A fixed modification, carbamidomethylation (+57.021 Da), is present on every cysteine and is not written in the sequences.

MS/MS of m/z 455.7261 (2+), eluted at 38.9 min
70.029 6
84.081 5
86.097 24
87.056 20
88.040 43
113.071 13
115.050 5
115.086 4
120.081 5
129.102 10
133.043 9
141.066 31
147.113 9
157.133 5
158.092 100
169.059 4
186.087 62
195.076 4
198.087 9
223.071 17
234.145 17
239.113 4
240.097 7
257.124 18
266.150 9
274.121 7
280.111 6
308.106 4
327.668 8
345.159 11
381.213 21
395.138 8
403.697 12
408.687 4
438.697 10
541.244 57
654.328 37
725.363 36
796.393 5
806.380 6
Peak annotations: 84.081 is immonium K-NH3, 86.097 is immonium L/I, 87.056 is a1, 120.081 is immonium F, 129.102 is y1-H2O, 133.043 is immonium C(cam), 147.113 is y1, 158.092 is a2, 169.059 is b2-NH3, 186.087 is b2, 234.145 is y2, 239.113 is b3-H2O, 240.097 is b3-NH3, 257.124 is b3, 274.121 is internal-IC, 280.111 is internal-CF-CO, 308.106 is internal-CF, 327.668 is y5 2+, 345.159 is internal-AIC, 381.213 is y3, 395.138 is internal-CFS, 541.244 is y4, 654.328 is y5, 725.363 is y6
Putative peptide: NAAICFSK, probability 99%
Mods: only the fixed ones; Calculated mass: 909.4378 Da; Precursor error: -0.2 ppm; Share of listed intensity explained: 73%; Cleavages seen: 6 of 7; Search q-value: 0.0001; Protein match: Phospholipase A2 (PLA2G1B, P04054); Residues: 123-130; Taxon: Homo sapiens

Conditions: The digest was prepared with trypsin.